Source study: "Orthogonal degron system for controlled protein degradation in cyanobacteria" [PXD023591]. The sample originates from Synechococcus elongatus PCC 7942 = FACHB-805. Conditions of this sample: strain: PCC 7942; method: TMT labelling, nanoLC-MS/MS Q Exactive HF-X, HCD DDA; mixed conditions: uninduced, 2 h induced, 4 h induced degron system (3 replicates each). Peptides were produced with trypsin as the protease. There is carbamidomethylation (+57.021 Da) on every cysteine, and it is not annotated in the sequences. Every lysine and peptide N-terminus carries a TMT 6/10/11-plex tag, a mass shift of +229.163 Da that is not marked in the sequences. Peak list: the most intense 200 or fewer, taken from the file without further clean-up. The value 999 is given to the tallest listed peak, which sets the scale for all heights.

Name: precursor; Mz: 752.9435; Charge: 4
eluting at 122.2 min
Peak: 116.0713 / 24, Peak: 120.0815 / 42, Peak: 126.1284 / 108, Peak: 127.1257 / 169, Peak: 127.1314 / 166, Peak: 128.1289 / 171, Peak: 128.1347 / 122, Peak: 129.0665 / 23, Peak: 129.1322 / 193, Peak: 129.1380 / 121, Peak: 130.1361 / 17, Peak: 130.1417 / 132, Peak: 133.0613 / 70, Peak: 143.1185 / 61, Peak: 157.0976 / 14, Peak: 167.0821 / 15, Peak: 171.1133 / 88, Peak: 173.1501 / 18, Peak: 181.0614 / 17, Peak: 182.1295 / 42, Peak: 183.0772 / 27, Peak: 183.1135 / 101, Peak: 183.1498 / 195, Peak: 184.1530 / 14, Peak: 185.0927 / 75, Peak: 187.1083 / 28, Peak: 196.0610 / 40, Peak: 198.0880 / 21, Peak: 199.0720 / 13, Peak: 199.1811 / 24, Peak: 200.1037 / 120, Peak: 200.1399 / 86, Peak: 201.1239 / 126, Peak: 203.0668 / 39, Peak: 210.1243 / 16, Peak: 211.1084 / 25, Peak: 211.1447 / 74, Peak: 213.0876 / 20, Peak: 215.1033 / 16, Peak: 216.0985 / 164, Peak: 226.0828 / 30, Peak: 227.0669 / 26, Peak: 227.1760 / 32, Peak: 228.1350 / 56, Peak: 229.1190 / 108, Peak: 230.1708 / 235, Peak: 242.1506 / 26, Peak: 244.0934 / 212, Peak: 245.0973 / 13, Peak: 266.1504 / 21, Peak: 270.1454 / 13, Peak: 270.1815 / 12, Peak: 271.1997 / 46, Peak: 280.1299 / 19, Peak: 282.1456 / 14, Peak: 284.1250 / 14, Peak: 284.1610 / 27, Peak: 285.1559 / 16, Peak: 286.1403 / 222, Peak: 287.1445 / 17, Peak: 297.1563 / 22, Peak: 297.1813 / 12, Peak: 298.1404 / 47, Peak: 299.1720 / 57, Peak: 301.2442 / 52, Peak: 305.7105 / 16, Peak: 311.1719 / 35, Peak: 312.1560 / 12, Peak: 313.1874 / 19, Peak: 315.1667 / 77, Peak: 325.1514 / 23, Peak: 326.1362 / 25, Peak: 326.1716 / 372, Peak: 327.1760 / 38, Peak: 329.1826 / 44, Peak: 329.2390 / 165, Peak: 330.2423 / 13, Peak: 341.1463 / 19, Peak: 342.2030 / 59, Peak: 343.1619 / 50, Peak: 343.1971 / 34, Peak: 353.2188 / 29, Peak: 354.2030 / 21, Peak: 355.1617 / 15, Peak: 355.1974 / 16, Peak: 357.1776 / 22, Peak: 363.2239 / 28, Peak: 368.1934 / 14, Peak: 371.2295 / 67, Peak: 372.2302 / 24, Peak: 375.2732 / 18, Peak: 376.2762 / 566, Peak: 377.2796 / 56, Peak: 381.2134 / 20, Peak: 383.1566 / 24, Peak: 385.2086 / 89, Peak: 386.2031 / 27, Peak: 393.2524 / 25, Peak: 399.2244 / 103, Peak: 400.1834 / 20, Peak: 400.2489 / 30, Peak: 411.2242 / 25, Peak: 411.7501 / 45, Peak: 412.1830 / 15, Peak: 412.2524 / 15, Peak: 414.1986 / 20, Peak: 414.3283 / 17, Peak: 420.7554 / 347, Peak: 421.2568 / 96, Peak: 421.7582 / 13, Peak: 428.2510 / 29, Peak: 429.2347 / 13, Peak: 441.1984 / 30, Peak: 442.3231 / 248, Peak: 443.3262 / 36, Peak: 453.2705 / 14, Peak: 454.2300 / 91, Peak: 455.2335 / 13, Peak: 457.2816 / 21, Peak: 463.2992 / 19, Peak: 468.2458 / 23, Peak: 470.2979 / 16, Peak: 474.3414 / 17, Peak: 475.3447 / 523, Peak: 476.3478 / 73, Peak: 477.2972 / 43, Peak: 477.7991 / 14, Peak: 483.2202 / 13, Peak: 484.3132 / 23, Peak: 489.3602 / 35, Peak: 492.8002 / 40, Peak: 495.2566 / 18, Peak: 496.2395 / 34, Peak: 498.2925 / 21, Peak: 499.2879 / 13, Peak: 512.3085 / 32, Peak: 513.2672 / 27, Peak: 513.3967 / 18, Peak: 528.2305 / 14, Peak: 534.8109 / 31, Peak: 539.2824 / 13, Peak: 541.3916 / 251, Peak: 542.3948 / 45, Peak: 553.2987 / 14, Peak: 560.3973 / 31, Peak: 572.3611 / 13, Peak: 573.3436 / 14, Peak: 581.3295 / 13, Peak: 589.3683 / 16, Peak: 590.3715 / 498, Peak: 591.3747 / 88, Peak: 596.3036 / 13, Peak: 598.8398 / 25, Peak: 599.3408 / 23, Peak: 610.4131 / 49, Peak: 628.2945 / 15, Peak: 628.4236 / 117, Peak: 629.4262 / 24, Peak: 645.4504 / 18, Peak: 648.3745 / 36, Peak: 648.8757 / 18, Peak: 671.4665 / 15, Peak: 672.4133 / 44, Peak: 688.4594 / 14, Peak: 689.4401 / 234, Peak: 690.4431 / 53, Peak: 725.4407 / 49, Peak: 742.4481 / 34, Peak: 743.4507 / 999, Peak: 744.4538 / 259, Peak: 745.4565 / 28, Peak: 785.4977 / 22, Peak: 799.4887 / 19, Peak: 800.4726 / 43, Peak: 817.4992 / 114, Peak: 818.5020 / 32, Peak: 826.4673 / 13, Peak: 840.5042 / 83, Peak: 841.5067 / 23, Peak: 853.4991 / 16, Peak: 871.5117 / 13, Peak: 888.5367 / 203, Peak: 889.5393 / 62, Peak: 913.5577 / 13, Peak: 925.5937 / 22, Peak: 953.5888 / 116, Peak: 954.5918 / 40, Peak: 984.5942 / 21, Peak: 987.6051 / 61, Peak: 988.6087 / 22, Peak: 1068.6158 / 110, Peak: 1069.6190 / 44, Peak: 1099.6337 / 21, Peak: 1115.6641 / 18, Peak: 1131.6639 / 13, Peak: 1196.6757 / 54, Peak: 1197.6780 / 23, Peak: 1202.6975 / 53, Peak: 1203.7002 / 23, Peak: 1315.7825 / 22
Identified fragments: 743.4507 is b_5, 376.2762 is y_1, 475.3447 is y_2, 590.3715 is y_3, 326.1716 is int. DPI, 744.4538 is b_5 isotope, 541.3916 is b_3, 442.3231 is b_2, 230.1708 is tag ion, 689.4401 is y_4, 286.1403 is int. GLD, 244.0934 is int. DQ, 888.5367 is y_6, 183.1498 is int. PI-CO, 129.1322 is reporter, 128.1289 is reporter, 127.1257 is reporter, 127.1314 is reporter, 329.2390 is b_1, 216.0985 is int. SQ, 130.1417 is reporter, 201.1239 is int. LS, 128.1347 is reporter, 129.1380 is reporter, 200.1037 is int. AQ, 628.4236 is b_4, 953.5888 is b_7, 817.4992 is y_5, 1068.6158 is b_8, 229.1190 is int. ID, 126.1284 is reporter, 399.2244 is int. GLDI, 183.1135 is int. LS-H2O, 454.2300 is int. PIDQ, 385.2086 is int. VGLD, 171.1133 is int. GL, 591.3747 is y_3 isotope, 200.1399 is int. QV-CO, 840.5042 is b_6, 315.1667 is int. SQV, 185.0927 is int. DP-CO, 211.1447 is int. PI, 476.3478 is y_2 isotope, 889.5393 is y_6 isotope, 143.1185 is int. GL-CO, 987.6051 is y_7, 342.2030 is int. LDI, 299.1720 is int. QVA, 228.1350 is int. QV, 377.2796 is y_1 isotope, 1196.6757 is b_9, 1202.6975 is y_9, 690.4431 is y_4 isotope, 301.2442 is a_1, 343.1619 is int. DQV, 725.4407 is b_5-H2O, 610.4131 is b_4-H2O, 542.3948 is b_3 isotope, 329.1826 is int. LSQ, 672.4133 is y_4-NH3, 1069.6190 is b_8 isotope, 800.4726 is y_5-NH3, 954.5918 is b_7 isotope, 203.0668 is int. SD, 327.1760 is int. DPI isotope, 443.3262 is b_2 isotope, 311.1719 is int. LSQ-H2O, 227.1760 is int. IL, 818.5020 is y_5 isotope, 441.1984 is int. DPID, 400.2489 is y_5-H2O++, 428.2510 is int. LSQV, 745.4565 is b_5 2nd isotope, 187.1083 is int. VS, 386.2031 is int. SQVA, 199.1811 is int. IL-CO, 629.4262 is b_4 isotope, 841.5067 is b_6 isotope, 1203.7002 is y_9 isotope, 1197.6780 is b_9 isotope, 1315.7825 is y_10, 297.1563 is int. SQV-H2O, 925.5937 is a_7, 357.1776 is int. IDQ, 988.6087 is y_7 isotope, 198.0880 is int. SQ-H2O, 400.1834 is int. DQVG, 414.1986 is int. AQVD, 213.0876 is int. DP, 799.4887 is y_5-H2O, 1115.6641 is y_8, 513.3967 is a_3, 287.1445 is int. GLD isotope, 130.1361 is reporter, 414.3283 is a_2, 215.1033 is int. VD, 285.1559 is int. QVG, 157.0976 is int. VG, 573.3436 is y_3-NH3, 184.1530 is int. PI-CO isotope, 553.2987 is int. PIDQV, 455.2335 is int. PIDQ isotope, 330.2423 is b_1 isotope, 572.3611 is y_3-H2O, 871.5117 is y_6-NH3, 429.2347 is int. DILS, 245.0973 is int. DQ isotope, 270.1815 is int. VGL
Candidate sequences: {"VLVSDPIDQVGLDILSQVAQVDVK": 0.99}
Formula: C129[13C]8H232N30[15N]2O42; Precursor mass error: +7.9 ppm; Share of listed intensity explained: 80%; Backbone bonds with an ion: 19 of 23; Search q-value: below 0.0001; Protein's organism: Synechococcus elongatus; Residues the ladder does not order: V10-I14